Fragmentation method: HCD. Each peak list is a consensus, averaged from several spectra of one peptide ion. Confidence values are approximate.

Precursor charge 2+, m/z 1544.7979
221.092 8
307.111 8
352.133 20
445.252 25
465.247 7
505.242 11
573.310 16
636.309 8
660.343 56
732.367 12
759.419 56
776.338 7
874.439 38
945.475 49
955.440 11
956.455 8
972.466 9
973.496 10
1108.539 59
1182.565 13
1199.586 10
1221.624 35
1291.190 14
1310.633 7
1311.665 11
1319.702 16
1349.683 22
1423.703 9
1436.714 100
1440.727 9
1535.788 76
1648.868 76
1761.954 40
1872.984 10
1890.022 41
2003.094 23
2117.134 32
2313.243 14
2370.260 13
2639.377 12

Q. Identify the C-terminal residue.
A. R, arginine.

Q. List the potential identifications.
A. GYMVGPNGPVNLQIIVSQLYADVSQGNVR - very high

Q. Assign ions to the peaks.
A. 445.252 is y_4, 573.310 is y_5, 660.343 is y_6, 759.419 is y_7, 874.439 is y_8, 945.475 is y_9, 1108.539 is y_10, 1221.624 is y_11, 1349.683 is y_12, 1436.714 is y_13, 1535.788 is y_14, 1648.868 is y_15, 1761.954 is y_16, 1890.022 is y_17, 2003.094 is y_18, 2117.134 is y_19, 2313.243 is y_21, 2370.260 is y_22, 1291.190 is y_24++, 1319.702 is y_25++, 221.092 is b_2, 352.133 is b_3, 776.338 is b_8, 972.466 is b_10, 1199.586 is b_12, 1440.727 is b_14, 1872.984 is y_17-NH3, 955.440 is b_10-NH3, 1182.565 is b_12-NH3, 1310.633 is b_13-NH3, 1423.703 is b_14-NH3, 465.247 is internal-PNGPV, 956.455 is b_10-NH3 isotope